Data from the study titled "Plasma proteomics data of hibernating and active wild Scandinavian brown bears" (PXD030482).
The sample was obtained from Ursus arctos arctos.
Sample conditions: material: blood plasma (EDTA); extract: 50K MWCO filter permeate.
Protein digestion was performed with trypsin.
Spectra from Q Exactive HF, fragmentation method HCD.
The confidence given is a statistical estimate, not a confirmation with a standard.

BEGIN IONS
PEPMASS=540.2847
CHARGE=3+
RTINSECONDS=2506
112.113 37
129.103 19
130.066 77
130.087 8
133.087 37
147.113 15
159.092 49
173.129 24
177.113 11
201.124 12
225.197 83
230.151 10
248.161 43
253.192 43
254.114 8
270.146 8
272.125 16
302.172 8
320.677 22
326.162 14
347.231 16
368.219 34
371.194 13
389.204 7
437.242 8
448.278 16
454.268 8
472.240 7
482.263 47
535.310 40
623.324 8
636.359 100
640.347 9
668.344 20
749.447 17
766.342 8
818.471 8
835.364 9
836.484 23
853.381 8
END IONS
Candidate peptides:
1. (+26.02)-LLDNWDSLTSTVTK, probability 0.85
2. something unlisted, probability 0.15
PTMs: an acetaldehyde adduct on the N-terminus; Monoisotopic mass: 1617.8250 Da; Bonds covered: 11 of 13; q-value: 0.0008; Stretches of unproven order: L1-L2, D6-S7
Fragment ions:
  147.113 y1
  248.161 y2
  347.231 y3
  448.278 y4
  535.310 y5
  636.359 y6
  749.447 y7
  253.192 b2
  368.219 b3
  482.263 b4
  668.344 b5
  129.103 y1-H2O
  130.087 y1-NH3
  230.151 y2-H2O
  818.471 y8-H2O
  766.342 b6-NH3
  853.381 b7-NH3
  112.113 a1
  225.197 a2
  454.268 a4
  640.347 a5
  173.129 internal-SL-CO
  201.124 internal-SL
  302.172 internal-SLT
  389.204 internal-SLTS
  159.092 Imm-W